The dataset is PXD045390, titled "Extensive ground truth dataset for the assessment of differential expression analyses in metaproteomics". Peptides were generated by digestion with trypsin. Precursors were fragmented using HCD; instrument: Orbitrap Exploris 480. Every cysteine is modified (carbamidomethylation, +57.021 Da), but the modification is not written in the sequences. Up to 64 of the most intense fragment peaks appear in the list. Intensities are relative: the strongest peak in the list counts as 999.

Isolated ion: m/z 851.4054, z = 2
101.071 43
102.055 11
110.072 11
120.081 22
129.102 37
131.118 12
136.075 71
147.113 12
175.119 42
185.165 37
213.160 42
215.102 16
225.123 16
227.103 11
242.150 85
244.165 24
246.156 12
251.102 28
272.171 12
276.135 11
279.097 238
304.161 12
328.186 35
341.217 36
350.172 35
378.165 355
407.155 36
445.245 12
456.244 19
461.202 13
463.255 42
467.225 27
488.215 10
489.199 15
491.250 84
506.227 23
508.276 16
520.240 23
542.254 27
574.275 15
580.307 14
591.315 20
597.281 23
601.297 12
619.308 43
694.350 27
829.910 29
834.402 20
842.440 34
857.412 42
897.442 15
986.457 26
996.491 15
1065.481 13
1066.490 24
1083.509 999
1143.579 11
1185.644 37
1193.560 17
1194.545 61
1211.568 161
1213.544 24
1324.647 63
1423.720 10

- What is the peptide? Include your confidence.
  YDVLQPEYNLYER
Assignment confidence: 0.99

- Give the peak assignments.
  101.071 (imm Q), 102.055 (imm E), 136.075 (imm Y), 175.119 (y1), 185.165 (int(VL-CO)), 213.160 (int(VL)), 215.102 (int(DV)), 227.103 (int(PE)), 242.150 (int(LQ)), 251.102 (a2), 279.097 (b2), 304.161 (y2), 328.186 (int(DVL)), 341.217 (int(VLQ)), 350.172 (a3), 378.165 (b3), 407.155 (int(EYN)), 456.244 (int(DVLQ)), 463.255 (a4), 467.225 (y3), 491.250 (b4), 520.240 (int(EYNL)), 542.254 (y8++), 580.307 (y4), 591.315 (a5), 597.281 (y9-H2O++), 601.297 (b5-H2O), 619.308 (b5), 694.350 (y5), 857.412 (y6), 986.457 (y7), 1066.490 (y8-NH3), 1083.509 (y8), 1193.560 (y9-H2O), 1194.545 (y9-NH3), 1211.568 (y9), 1324.647 (y10), 1423.720 (y11)

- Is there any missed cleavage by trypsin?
  Missed cleavages: none.

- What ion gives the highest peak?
  The peak at m/z 1083.509 belongs to y8, i.e. the last 8 residues (PEYNLYER), charge 1+.